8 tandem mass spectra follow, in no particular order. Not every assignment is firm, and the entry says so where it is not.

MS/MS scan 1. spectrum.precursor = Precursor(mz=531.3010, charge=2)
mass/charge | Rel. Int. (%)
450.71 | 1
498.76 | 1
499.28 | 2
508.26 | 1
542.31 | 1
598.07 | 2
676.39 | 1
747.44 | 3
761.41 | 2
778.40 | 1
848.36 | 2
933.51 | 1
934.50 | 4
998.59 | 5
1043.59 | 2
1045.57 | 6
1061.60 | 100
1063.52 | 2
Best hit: KADALKAMK[hydroxyisobutyryl] - outside chance, 25%; or KADALK[hydroxyisobutyryl]AMK - outside chance, 10%
The peaks do not settle the modification site.
Fragment matches under the best match:
b(5) 499.28
y(5) 676.39
y(6) 747.44
y(8) 933.51
prec 1061.60

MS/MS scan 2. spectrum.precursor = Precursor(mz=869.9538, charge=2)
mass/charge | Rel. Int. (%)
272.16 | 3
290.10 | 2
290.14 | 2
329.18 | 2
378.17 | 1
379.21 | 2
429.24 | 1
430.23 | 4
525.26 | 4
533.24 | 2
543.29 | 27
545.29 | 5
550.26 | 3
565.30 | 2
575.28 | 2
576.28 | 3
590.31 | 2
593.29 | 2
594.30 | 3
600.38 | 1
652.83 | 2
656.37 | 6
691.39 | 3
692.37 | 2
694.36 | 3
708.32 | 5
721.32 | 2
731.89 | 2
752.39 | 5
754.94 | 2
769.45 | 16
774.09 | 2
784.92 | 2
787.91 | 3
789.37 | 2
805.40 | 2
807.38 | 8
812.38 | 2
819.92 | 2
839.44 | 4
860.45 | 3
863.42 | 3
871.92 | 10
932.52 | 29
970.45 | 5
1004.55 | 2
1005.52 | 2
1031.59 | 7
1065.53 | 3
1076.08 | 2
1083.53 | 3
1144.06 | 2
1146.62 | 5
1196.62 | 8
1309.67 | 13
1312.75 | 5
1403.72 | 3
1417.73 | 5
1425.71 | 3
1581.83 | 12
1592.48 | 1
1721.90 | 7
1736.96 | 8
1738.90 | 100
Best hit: SAGK[hydroxyisobutyryl]YDVYLINPQGK - probable, 90%
Formula: C79H123N19O25
Calculated monoisotopic mass: 1737.8938 Da
Precursor error: -0.4 ppm
Bonds covered: 8 of 14
From protein: Methyl-CpG-binding protein 2 (Mecp2, Q9Z2D6)
Taxon: Mus musculus
Fragment matches:
int(YDV) 378.17
y(4) 429.24
b(4) 430.23
y(5) 543.29
y(10)-NH3++ 565.30
b(5)-H2O 575.28
b(5) 593.29
y(6) 656.37
b(6) 708.32
y(7) 769.45
b(7)-H2O 789.37
b(7) 807.38
y(8) 932.52
b(8) 970.45
y(9) 1031.59
b(9)-H2O 1065.53
b(9) 1083.53
b(10) 1196.62
y(11) 1309.67
prec 1738.90

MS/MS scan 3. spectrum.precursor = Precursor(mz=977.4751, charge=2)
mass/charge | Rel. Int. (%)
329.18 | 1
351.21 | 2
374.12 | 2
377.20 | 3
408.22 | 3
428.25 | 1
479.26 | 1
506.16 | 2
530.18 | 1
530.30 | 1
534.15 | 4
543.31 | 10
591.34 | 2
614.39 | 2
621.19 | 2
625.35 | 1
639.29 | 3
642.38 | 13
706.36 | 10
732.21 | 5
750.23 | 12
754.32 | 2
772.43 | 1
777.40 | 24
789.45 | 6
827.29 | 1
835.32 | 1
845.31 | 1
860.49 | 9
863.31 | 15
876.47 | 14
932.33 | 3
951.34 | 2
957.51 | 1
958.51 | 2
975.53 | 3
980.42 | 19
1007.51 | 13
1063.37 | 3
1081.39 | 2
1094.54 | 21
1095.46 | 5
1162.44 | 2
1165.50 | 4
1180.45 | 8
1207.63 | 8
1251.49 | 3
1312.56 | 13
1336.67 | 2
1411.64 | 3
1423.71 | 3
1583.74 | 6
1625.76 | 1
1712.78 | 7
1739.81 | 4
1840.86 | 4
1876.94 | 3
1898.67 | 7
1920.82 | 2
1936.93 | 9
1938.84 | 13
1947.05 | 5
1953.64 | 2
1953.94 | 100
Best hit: ITNK[hydroxyisobutyryl]VFANPEDC[Carbamidomethyl]AGFGK - probable, 90%
Formula: C86H132N22O28S
Calculated monoisotopic mass: 1952.9302 Da
Precursor error: +2.8 ppm
Bonds covered: 13 of 16
From protein: Microsomal glutathione S-transferase 1 (Mgst1, Q91VS7)
Taxon: Mus musculus
Fragment matches:
b(3) 329.18
y(3) 351.21
y(4) 408.22
int(NK[hydroxyisobutyryl]V) 428.25
y(5) 479.26
b(4) 543.31
a(5) 614.39
b(5)-NH3 625.35
y(6) 639.29
b(5) 642.38
y(7) 754.32
b(6)-NH3 772.43
b(6) 789.45
b(7) 860.49
b(8)-NH3 957.51
y(9) 980.42
y(11) 1165.50
y(12) 1312.56
y(13) 1411.64
y(14) 1625.76
y(15) 1739.81
y(16) 1840.86
prec 1953.94

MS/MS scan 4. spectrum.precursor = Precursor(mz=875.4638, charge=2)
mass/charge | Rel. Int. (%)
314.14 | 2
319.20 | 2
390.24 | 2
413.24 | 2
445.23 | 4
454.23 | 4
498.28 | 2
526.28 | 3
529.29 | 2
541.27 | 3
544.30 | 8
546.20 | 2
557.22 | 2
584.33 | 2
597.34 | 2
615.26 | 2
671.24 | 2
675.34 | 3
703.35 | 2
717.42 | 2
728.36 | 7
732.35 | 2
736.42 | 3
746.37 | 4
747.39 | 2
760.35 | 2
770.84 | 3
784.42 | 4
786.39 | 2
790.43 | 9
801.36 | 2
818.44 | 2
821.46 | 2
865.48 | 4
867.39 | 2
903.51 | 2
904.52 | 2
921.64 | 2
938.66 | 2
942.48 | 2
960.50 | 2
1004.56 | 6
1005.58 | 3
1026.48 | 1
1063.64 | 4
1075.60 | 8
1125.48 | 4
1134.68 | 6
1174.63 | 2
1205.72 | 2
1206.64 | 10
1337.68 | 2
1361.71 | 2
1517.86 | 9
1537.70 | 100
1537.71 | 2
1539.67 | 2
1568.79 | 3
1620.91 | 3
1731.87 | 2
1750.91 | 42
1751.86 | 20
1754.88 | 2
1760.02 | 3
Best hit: TTELVMATLK[hydroxyisobutyryl]DAAATK - probable, 90%
Formula: C75H132N18O27S
Calculated monoisotopic mass: 1748.9230 Da
Precursor error: -5.7 ppm
Bonds covered: 9 of 15
From protein: Ubiquinol-cytochrome-c reductase complex assembly factor 3 (Uqcc3, Q8K2T4)
Taxon: Mus musculus
Fragment matches:
b(3)-H2O 314.14
y(3) 319.20
y(4) 390.24
b(4) 445.23
b(5)-H2O 526.28
y(10)-H2O++ 529.29
b(5) 544.30
b(6) 675.34
b(7)-H2O 728.36
b(7) 746.37
y(7) 790.43
y(8) 903.51
y(8) isotope 904.52
b(9)-H2O 942.48
b(9) 960.50
y(9) 1004.56
y(10) 1075.60
b(10) 1174.63
y(11) 1206.64

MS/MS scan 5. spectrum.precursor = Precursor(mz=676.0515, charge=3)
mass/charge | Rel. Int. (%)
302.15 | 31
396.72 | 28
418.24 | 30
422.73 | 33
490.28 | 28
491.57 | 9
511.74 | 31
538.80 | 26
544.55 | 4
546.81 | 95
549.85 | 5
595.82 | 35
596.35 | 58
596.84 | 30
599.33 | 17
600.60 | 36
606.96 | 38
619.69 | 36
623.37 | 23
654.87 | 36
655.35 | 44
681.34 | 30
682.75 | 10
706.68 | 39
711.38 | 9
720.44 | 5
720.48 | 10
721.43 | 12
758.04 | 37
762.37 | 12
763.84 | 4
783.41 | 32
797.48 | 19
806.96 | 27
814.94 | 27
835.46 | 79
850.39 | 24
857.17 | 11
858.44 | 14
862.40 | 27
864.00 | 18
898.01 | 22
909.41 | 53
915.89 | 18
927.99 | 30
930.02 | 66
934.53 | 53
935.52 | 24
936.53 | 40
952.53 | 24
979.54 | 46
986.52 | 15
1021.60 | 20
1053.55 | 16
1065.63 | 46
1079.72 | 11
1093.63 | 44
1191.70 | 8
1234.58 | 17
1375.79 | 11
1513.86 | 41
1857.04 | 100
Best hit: GLMLVHNK[hydroxyisobutyryl]LVDPLYSIK - uncertain, 40%
Fragment matches:
b(3) 302.15
y(7)++ 418.24
b(8)++ 490.28
b(10)++ 596.35
y(5) 623.37
y(6) 720.44
y(7) 835.46
y(8) 934.53
b(8) 979.54
b(10) 1191.70
y(11) 1375.79

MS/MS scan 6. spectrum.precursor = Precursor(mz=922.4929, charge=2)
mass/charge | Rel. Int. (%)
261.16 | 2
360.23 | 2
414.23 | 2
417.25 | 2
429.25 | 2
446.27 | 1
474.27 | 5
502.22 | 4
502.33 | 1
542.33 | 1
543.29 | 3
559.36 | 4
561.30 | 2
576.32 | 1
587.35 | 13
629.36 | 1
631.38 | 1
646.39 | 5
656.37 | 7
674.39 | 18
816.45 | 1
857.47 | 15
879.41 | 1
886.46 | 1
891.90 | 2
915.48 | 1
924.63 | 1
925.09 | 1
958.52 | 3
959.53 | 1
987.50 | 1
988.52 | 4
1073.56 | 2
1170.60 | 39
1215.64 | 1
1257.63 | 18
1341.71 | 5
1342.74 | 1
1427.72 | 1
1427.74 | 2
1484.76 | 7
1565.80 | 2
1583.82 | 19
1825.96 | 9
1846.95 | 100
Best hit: IFVGGLSPDTPEEK[hydroxyisobutyryl]IR - probable, 90%
Formula: C83H134N20O27
Calculated monoisotopic mass: 1842.9727 Da
Precursor error: -0.8 ppm
Bonds covered: 11 of 15
From protein: Heterogeneous nuclear ribonucleoprotein D0 (Hnrnpd, Q60668)
Taxon: Mus musculus
Fragment matches:
b(2) 261.16
b(3) 360.23
b(4) 417.25
b(5) 474.27
y(3) 502.33
a(6) 559.36
b(6) 587.35
y(4) 631.38
a(7) 646.39
b(7)-H2O 656.37
b(7) 674.39
y(6) 857.47
b(9) 886.46
y(7) 958.52
b(10) 987.50
y(8) 1073.56
y(9) 1170.60
y(10) 1257.63
y(12) 1427.74
y(13) 1484.76
y(14)-H2O 1565.80
y(14) 1583.82

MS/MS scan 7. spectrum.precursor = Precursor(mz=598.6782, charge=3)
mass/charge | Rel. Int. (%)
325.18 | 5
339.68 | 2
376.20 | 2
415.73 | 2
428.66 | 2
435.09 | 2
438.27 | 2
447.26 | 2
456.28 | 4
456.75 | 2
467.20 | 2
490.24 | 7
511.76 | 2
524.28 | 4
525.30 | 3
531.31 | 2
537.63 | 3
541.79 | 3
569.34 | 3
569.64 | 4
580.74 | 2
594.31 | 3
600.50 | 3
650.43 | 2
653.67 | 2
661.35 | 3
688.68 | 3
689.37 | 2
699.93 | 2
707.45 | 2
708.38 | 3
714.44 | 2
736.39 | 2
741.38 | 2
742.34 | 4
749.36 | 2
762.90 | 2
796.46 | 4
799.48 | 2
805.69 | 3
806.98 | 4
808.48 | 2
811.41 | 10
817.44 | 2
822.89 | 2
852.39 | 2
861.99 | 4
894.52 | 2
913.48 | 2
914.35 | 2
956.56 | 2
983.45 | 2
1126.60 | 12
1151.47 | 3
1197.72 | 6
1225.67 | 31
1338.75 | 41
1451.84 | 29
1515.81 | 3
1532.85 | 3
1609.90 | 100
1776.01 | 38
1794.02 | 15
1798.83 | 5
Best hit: AIGTLIVTK[hydroxyisobutyryl]AIHSNNR - probable, 90%
Formula: C78H136N24O24
Calculated monoisotopic mass: 1793.0159 Da
Precursor error: -1.8 ppm
Bonds covered: 8 of 15
From protein: Protein-glutamine gamma-glutamyltransferase K (Tgm1, Q9JLF6)
Taxon: Mus musculus
Fragment matches:
b(4)-H2O 325.18
b(5)-H2O 438.27
b(5) 456.28
y(4) 490.24
b(7)-H2O 650.43
y(14)-H2O++ 796.46
y(7) 811.41
y(15)++ 861.99
y(9) 1126.60
y(10) 1225.67
y(11) 1338.75
y(12) 1451.84
y(14) 1609.90
prec 1794.02

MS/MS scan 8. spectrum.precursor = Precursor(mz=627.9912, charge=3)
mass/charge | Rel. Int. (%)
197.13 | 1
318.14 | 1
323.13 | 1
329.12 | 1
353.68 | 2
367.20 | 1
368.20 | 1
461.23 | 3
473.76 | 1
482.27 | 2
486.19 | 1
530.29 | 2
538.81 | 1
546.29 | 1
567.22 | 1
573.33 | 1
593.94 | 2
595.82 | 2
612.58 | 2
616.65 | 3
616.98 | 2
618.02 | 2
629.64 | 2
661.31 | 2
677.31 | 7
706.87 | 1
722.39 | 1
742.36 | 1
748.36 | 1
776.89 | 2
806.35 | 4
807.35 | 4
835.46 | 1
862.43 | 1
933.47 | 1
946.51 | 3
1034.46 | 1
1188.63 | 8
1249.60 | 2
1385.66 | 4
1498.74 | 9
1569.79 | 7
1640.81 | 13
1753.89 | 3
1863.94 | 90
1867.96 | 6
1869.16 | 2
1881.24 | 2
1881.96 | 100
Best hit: QIAAIHK[hydroxyisobutyryl]DLEDTEANK - probable, 85%
Formula: C80H132N22O30
Calculated monoisotopic mass: 1880.9480 Da
Precursor error: +2.0 ppm
Bonds covered: 10 of 15
From protein: Structural maintenance of chromosomes protein 3 (Smc3, Q9CW03)
Taxon: Mus musculus
Fragment matches:
b(4)-NH3 367.20
y(4) 461.23
b(8)-NH3++ 473.76
b(8)++ 482.27
b(9)-NH3++ 530.29
b(9)++ 538.81
y(6) 677.31
y(13)-NH3++ 776.89
y(7) 806.35
b(8)-NH3 946.51
y(9) 1034.46
b(10)-NH3 1188.63
y(11) 1385.66
y(12) 1498.74
y(13) 1569.79
y(14) 1640.81
y(15) 1753.89
prec 1881.96

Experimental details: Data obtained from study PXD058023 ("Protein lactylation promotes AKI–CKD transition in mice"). The sample was sourced from Mus musculus. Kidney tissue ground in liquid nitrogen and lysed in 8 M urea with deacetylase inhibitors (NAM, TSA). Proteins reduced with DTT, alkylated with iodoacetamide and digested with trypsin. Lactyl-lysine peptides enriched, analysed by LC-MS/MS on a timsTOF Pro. The digestion used trypsin. Source instrument: timsTOF Pro. Where isotope peaks gave a fragment's charge, it was converted to its singly charged m/z.